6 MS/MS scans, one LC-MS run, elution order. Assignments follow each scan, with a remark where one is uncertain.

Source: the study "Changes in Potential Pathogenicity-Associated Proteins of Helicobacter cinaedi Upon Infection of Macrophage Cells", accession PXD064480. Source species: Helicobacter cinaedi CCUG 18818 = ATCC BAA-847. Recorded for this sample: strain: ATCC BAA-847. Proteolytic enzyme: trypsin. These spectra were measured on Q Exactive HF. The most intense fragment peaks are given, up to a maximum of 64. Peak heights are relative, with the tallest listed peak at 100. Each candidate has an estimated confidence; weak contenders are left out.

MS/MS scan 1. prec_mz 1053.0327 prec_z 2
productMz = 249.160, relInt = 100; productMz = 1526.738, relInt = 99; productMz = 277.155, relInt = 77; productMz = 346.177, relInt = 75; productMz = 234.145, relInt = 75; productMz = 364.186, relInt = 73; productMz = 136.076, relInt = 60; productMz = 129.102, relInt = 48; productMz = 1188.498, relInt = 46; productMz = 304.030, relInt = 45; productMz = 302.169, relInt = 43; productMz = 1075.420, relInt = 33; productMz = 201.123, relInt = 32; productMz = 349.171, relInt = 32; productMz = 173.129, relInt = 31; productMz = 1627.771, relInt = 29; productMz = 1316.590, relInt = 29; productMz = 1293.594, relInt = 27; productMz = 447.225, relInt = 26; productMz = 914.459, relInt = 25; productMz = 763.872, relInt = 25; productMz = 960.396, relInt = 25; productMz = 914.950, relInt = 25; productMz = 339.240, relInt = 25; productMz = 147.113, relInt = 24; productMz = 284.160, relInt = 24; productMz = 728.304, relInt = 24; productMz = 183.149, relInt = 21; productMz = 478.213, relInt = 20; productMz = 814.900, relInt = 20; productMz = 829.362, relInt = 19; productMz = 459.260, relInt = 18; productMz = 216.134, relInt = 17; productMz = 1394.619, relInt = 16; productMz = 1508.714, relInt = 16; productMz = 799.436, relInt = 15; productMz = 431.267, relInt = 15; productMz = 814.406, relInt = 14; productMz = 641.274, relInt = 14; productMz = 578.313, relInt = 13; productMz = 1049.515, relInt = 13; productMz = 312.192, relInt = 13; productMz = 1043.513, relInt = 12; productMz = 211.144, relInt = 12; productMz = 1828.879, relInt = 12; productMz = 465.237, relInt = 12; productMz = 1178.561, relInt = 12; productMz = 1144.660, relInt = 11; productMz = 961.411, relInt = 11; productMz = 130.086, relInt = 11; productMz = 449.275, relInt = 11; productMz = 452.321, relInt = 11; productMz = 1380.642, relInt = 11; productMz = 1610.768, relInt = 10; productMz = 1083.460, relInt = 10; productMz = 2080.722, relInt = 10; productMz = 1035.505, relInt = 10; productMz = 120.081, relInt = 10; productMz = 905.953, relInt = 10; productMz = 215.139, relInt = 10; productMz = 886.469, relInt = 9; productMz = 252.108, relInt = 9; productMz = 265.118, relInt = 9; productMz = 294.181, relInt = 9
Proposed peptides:
- YISITPIKLDMTSYEDSK selected as M+1 | high
Matched intensity: 79%
Bond coverage: 15 of 17
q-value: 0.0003
Species: Helicobacter cinaedi
Observed mass: 2104.051 Da (M+1 peak)
What each peak is:
129.102	y1-H2O+
130.086	y1-NH3+
136.076	Imm-Y
147.113	y1+
173.129	int(IS-CO)
183.149	int(PI-CO)
201.123	int(IS)
211.144	int(PI)
215.139	int(IT)
216.134	y2-H2O+
234.145	y2+
249.160	a2+
277.155	b2+
284.160	int(SIT-H2O)
294.181	int(ITP-H2O)
302.169	int(SIT)
312.192	int(ITP)
339.240	int(PIK)
346.177	b3-H2O+
349.171	y3+
364.186	b3+
452.321	int(PIKL)
459.260	b4-H2O+
478.213	y4+
578.313	b5+
641.274	y5+
728.304	y6+
763.872	y13++
814.406	y14++
829.362	y7+
905.953	y16-NH3++
914.459	y16++
960.396	y8+
1043.513	precursor-H2O++
1075.420	y9+
1144.660	b10+
1188.498	y10+
1316.590	y11+
1508.714	y13-H2O+
1526.738	y13+
1610.768	y14-NH3+
1627.771	y14+

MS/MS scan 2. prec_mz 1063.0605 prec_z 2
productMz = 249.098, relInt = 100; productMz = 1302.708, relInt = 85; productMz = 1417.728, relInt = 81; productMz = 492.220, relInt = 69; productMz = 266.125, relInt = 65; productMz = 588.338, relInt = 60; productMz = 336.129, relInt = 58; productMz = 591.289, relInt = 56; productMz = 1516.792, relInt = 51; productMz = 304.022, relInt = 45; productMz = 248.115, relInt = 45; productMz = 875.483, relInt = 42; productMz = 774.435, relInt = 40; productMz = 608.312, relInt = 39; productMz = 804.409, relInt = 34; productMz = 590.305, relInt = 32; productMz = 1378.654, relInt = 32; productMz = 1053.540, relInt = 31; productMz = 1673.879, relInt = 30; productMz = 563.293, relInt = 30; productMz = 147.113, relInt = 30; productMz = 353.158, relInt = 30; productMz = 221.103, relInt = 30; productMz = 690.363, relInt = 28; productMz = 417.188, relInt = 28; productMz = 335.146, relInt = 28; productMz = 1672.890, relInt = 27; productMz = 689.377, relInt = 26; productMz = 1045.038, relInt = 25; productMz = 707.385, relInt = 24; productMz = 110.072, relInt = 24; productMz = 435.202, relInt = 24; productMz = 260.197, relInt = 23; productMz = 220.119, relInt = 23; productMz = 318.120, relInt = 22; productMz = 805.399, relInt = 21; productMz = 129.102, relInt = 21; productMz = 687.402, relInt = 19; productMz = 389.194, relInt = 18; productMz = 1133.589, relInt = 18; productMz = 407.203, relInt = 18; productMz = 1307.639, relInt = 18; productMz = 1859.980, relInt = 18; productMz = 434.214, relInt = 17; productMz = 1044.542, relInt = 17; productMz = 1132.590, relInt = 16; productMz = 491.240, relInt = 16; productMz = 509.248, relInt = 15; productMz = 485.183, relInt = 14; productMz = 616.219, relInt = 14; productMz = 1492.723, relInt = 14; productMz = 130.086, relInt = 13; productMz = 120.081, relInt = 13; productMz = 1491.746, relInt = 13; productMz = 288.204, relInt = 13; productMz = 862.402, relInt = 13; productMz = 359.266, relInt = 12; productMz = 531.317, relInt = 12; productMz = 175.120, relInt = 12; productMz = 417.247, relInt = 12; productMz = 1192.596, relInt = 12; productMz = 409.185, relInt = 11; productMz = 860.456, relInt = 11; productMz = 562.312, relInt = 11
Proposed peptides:
- QHSVGVVN[Deamidated]GLAWTSVGGDVLK selected as M+1 | fairly high
Matched intensity: 73%
Bond coverage: 16 of 20
Species: Helicobacter cinaedi
Observed mass: 2124.106 Da (M+1 peak)
What each peak is:
110.072	Imm-H
129.102	y1-H2O+
130.086	y1-NH3+
147.113	y1+
248.115	b2-H2O+
249.098	b2-NH3+
260.197	y2+
266.125	b2+
335.146	b3-H2O+
336.129	b3-NH3+
353.158	b3+
359.266	y3+
434.214	b4-H2O+
435.202	b4-NH3+
491.240	b5-H2O+
492.220	b5-NH3+
509.248	b5+
531.317	y5+
588.338	y6+
590.305	b6-H2O+
591.289	b6-NH3+
608.312	b6+
687.402	y7+
689.377	b7-H2O+
690.363	b7-NH3+
707.385	b7+
774.435	y8+
804.409	b8-H2O+
862.402	b9-NH3+
875.483	y9+
1044.542	y10-NH3+
1053.540	precursor-H2O++
1132.590	y11+
1133.589	y11+ isotope
1302.708	y13+
1417.728	y14+
1516.792	y15+
1672.890	y17+

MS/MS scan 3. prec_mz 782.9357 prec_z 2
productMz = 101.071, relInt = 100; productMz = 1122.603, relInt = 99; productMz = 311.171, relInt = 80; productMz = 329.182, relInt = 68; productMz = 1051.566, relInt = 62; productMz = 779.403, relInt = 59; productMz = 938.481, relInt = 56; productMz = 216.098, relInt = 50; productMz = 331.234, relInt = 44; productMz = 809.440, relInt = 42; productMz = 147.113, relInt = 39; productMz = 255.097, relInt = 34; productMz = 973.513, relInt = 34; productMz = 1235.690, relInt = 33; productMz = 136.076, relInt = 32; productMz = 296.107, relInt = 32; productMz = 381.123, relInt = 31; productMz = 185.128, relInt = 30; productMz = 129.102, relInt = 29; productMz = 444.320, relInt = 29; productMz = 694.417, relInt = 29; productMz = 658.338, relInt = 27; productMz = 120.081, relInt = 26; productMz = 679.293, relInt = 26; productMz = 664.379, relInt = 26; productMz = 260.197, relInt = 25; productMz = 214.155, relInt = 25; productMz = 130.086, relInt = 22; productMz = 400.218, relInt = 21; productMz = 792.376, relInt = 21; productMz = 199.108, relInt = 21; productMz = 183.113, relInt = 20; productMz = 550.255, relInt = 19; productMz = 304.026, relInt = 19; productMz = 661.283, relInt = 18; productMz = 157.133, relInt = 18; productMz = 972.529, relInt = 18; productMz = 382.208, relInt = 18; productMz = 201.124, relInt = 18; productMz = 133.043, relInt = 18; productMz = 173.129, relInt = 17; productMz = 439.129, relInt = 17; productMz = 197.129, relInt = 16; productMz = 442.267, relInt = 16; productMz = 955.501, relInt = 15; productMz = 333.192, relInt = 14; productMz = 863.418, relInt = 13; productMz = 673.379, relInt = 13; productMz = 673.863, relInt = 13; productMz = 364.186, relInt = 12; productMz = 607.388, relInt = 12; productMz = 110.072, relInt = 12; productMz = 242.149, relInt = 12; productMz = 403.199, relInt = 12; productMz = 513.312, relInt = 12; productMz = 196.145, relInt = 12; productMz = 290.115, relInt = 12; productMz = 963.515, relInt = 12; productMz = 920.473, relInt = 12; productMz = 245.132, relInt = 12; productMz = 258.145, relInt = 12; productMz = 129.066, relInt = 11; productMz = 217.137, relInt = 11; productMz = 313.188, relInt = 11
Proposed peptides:
- LSQIALEDSYLALK selected as M+1 | high
Matched intensity: 63%
Bond coverage: 12 of 13
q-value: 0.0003
Species: Helicobacter cinaedi
Observed mass: 1563.857 Da (M+1 peak)
What each peak is:
101.071	Imm-Q
129.102	y1-H2O+
130.086	y1-NH3+
136.076	Imm-Y
147.113	y1+
157.133	int(IA-CO)
173.129	a2+
183.113	b2-H2O+
185.128	int(IA)
201.124	b2+
214.155	int(QI-CO)
216.098	int(SQ)
242.149	int(QI)
260.197	y2+
311.171	b3-H2O+
313.188	int(QIA)
329.182	b3+
331.234	y3+
364.186	int(SYL)
400.218	int(SQIA)
442.267	b4+
444.320	y4+
607.388	y5+
673.379	y12-H2O++
673.863	y12-NH3++
694.417	y6+
809.440	y7+
920.473	y8-H2O+
938.481	y8+
1051.566	y9+
1122.603	y10+
1235.690	y11+

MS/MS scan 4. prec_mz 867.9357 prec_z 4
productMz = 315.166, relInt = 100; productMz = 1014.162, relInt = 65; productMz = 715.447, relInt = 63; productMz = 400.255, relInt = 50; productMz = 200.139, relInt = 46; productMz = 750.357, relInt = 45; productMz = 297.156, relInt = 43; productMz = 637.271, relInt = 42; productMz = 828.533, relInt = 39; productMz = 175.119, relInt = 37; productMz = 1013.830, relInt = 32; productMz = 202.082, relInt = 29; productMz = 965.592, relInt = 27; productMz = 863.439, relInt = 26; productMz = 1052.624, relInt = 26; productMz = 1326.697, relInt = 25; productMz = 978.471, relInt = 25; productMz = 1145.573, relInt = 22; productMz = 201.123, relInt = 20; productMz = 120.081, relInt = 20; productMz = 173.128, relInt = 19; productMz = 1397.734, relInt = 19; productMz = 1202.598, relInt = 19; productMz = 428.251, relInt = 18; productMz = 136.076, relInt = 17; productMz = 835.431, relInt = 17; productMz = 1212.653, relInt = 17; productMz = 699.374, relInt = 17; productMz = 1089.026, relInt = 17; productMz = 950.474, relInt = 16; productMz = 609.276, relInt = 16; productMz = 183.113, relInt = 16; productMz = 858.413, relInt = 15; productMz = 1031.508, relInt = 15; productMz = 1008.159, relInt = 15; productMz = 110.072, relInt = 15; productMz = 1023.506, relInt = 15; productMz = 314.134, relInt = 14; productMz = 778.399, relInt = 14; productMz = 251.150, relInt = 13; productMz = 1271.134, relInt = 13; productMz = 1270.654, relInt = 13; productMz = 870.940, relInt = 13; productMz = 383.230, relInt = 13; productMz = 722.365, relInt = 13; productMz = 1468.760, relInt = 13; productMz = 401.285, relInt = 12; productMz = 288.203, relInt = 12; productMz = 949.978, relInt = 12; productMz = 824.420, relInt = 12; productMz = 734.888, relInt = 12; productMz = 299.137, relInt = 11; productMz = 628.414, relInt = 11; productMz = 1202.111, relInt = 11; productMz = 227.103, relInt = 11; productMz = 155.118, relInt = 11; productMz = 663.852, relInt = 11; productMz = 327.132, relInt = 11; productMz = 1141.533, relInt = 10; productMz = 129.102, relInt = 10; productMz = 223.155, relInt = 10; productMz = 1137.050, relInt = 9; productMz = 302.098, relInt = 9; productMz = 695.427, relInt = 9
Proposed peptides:
- LSNIPESWHIIDYGTANSAANC[Carbamidomethyl]SHISNIILR selected as M+2 | high
Matched intensity: 76%
Bond coverage: 23 of 30
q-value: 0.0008
Observed mass: 3467.714 Da (M+2 peak)
What each peak is:
110.072	Imm-H
136.076	Imm-Y
173.128	a2+
175.119	y1+
183.113	b2-H2O+
201.123	b2+
202.082	int(SN)
223.155	int(HI-CO)
227.103	int(PE)
251.150	int(HI)
288.203	y2+
297.156	b3-H2O+
314.134	int(PES)
315.166	b3+
400.255	a4+
401.285	y3+
428.251	b4+
628.414	y5+
637.271	int(PESWH)
663.852	y11++
699.374	y12++
715.447	y6+
734.888	y13++
750.357	int(PESWHI)
778.399	y14++
828.533	y7+
835.431	y15++
870.940	y16++
949.978	y18++
950.474	y18++ isotope
965.592	y8+
1013.830	y27+++
1014.162	y27+++ isotope
1031.508	y19++
1052.624	y9+
1089.026	y20++
1137.050	y21-NH3++
1145.573	y21++
1202.111	y22++
1212.653	y10+
1326.697	y11+
1397.734	y12+
1468.760	y13+

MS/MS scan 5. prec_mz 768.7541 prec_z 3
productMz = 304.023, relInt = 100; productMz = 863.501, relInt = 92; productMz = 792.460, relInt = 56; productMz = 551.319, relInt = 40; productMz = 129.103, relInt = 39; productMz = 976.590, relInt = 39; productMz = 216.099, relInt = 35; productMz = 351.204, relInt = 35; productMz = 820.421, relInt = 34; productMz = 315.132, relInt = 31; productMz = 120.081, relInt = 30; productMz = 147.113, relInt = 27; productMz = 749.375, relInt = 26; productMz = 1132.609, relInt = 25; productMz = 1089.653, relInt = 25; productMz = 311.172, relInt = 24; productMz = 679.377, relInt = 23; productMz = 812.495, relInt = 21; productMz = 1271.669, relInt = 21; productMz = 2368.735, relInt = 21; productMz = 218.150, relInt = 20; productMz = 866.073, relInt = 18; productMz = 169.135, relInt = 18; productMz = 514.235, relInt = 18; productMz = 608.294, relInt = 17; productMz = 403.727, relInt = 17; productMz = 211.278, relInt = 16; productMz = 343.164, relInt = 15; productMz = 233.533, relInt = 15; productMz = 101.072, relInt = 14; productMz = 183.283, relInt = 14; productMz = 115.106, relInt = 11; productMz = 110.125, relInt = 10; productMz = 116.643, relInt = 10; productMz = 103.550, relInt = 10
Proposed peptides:
- LSQENSLKN[Deamidated]EALLALQSLGFK | low
- LSQEN[Deamidated]SLKNEALLALQSLGFK | low
Species: Helicobacter cinaedi
Observed mass: 2303.240 Da
What each peak is (best match):
101.072	Imm-Q
120.081	Imm-F
129.103	y1-H2O+
147.113	y1+
216.099	int(SQ)
311.172	b3-H2O+
351.204	y3+
551.319	y5+
608.294	b11++
679.377	y6+
792.460	y7+
863.501	y8+
976.590	y9+
1089.653	y10+

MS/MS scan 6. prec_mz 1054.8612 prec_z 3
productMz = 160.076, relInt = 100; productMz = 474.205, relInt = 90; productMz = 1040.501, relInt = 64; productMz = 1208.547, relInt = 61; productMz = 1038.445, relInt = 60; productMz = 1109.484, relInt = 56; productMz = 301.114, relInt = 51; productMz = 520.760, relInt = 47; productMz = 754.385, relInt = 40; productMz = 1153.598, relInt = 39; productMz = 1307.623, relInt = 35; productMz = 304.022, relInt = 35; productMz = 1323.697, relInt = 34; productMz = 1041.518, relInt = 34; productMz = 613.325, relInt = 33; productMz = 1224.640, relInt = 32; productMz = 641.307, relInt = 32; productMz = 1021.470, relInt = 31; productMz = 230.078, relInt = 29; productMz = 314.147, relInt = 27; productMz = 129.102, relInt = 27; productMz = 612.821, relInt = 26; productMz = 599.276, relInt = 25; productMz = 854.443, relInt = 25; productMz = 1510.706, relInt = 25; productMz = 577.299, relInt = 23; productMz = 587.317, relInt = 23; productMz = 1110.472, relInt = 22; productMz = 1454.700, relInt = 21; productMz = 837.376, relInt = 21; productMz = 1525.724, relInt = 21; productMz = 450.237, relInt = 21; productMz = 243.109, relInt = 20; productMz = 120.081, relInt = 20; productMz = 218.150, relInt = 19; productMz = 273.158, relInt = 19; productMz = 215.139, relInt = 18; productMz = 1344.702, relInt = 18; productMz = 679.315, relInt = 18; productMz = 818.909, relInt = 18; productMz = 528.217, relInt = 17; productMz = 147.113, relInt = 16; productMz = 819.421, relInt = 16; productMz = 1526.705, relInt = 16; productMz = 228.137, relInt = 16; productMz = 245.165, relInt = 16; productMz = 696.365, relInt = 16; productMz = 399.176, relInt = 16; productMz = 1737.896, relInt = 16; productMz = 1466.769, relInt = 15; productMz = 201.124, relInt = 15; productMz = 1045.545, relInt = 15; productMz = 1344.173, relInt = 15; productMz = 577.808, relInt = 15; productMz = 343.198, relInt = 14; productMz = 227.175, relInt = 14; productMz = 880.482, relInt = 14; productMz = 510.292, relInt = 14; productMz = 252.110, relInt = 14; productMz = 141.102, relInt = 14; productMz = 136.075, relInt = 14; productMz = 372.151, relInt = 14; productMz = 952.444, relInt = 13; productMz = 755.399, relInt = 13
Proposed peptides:
- NHFEILSQALAVANQAFVVASNSANDTMAK selected as M+1 | high
Matched intensity: 59%
Bond coverage: 20 of 29
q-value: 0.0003
Observed mass: 3161.562 Da (M+1 peak)
What each peak is:
120.081	Imm-F
129.102	y1-H2O+
147.113	y1+
201.124	y2-NH3+
218.150	y2+
227.175	int(IL)
230.078	int(ND)
243.109	int(NQ)
252.110	b2+
301.114	int(AND)
314.147	int(ANQ)
399.176	b3+
450.237	y4+
520.760	b9++
528.217	b4+
577.299	b10++
612.821	b11++
613.325	b11++ isotope
641.307	b5+
679.315	y6+
754.385	b6+
837.376	y8+
854.443	b16++
952.444	b8-NH3+
1038.445	y10+
1040.501	b9+
1109.484	y11+
1153.598	b10+
1208.547	y12+
1224.640	b11+
1307.623	y13+
1323.697	b12+
1454.700	y14+
1525.724	y15+